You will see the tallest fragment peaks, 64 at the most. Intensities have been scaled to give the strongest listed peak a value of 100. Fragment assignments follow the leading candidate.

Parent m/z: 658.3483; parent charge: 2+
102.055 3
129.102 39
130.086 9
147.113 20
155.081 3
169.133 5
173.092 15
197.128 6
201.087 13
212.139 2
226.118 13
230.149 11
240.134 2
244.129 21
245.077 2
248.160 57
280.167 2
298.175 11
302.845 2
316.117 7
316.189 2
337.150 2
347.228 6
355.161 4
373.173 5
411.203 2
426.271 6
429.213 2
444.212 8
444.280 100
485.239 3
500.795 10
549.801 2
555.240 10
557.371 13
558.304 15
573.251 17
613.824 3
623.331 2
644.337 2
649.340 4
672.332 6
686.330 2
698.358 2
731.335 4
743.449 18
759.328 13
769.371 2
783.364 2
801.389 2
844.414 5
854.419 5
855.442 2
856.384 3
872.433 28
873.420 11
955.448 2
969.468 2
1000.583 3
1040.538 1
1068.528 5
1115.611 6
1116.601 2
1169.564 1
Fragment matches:
- 147.11: y1 +K
- 248.16: y2 +T
- 347.23: y3 +V
- 444.28: y4 +P
- 557.37: y5 +I
- 743.45: y6 +W
- 1000.58: y8 +KE
- 500.80: y8²⁺
- 1115.61: y9 +D
- 558.30: y9²⁺
- 201.09: b2 +AE
- 316.12: b3 +D
- 444.21: b4 +K
- 573.25: b5 +E
- 759.33: b6 +W
- 969.47: b8 +IP
- 485.24: b8²⁺
- 1068.53: b9 +V
- 1169.56: b10 +T
- 129.10: y1-H2O
- 130.09: y1-NH3
- 230.15: y2-H2O
- 426.27: y4-H2O
- 549.80: y9-NH3²⁺
- 613.82: y10-H2O²⁺
- 555.24: b5-H2O
- 173.09: a2
- 731.34: a6
- 1040.54: a9
- 649.34: precursor-H2O²⁺
- 169.13: internal PV-CO
- 197.13: internal PV
- 244.13: internal DK
- 245.08: internal ED
- 280.17: internal PVT-H2O
- 298.18: internal PVT
- 355.16: internal EDK-H2O
- 373.17: internal EDK
- 411.20: internal EWI-H2O
- 429.21: internal EWI
- 102.06: imm. E
ID: AEDKEWIPVTK
Estimated confidence: almost certain
Modifications: none
Monoisotopic mass: 1314.6820 Da
Error: +0.1 ppm
Backbone bonds with an ion: 9 of 10
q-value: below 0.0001
Protein match: Small ribosomal subunit protein uS5 (Rps2, P25444)
Neutral mass: 1314.682 Da

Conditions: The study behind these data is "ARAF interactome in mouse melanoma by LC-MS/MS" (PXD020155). The origin of the sample is Mus musculus. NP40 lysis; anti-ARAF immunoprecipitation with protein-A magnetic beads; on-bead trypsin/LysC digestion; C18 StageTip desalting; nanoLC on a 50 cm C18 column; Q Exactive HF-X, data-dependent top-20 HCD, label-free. Recorded for this sample: strain: NRAS-mutated mouse melanoma cells; material: cultured melanoma cells; medium: HAM F-12 with 10% fetal bovine serum; extract: anti-ARAF immunoprecipitation, on-bead tryptic digest. Peptides were generated by digestion with trypsin. Fragmentation by HCD; spectra measured on Q Exactive HF-X.